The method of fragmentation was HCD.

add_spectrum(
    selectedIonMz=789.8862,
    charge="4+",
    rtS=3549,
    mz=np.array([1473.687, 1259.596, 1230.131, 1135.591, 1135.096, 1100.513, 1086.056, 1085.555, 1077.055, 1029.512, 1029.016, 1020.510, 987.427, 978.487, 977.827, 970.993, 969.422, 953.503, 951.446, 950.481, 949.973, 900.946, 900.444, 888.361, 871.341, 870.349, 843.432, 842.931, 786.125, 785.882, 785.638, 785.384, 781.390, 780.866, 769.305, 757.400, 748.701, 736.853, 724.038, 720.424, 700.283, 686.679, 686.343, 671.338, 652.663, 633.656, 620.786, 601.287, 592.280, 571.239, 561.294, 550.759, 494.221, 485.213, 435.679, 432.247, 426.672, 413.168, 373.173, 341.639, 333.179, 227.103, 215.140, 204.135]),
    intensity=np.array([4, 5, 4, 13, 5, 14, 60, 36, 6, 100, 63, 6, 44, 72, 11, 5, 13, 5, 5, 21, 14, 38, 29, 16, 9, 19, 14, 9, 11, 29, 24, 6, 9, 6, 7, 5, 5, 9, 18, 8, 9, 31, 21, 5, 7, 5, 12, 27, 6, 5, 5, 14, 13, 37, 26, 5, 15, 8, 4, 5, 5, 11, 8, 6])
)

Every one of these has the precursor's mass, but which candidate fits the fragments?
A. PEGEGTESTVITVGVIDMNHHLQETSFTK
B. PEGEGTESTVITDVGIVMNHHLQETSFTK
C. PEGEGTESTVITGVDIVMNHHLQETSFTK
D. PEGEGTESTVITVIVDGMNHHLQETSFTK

Option C: PEGEGTESTVITGVDIVMNHHLQETSFTK.

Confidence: confident
Labelled peaks: 215.140 (int(IT)); 227.103 (b(2)); 373.173 (int(TGVD)); 413.168 (b(4)); 571.239 (b(6)); 633.656 (y(16)(3+)); 652.663 (y(17)(3+)); 671.338 (y(11)(2+)); 686.343 (y(18)(3+)); 686.679 (y(18)(3+)+i); 700.283 (b(7)); 724.038 (y(19)(3+)); 736.853 (y(12)(2+)); 769.305 (b(8)-H2O); 785.384 (p-H2O(4+)); 785.638 (p-NH3(4+)); 785.882 (p-NH3(4+)+i); 842.931 (y(14)(2+)); 843.432 (y(14)(2+)+i); 870.349 (b(9)-H2O); 888.361 (b(9)); 900.444 (y(15)(2+)); 900.946 (y(15)(2+)+i); 949.973 (y(16)(2+)); 950.481 (y(16)(2+)+i); 953.503 (y(8)); 969.422 (b(10)-H2O); 978.487 (y(17)(2+)); 987.427 (b(10)); 1029.016 (y(18)(2+)); 1029.512 (y(18)(2+)+i); 1085.555 (y(19)(2+)); 1086.056 (y(19)(2+)+i); 1100.513 (b(11)); 1135.096 (y(20)(2+)); 1135.591 (y(20)(2+)+i)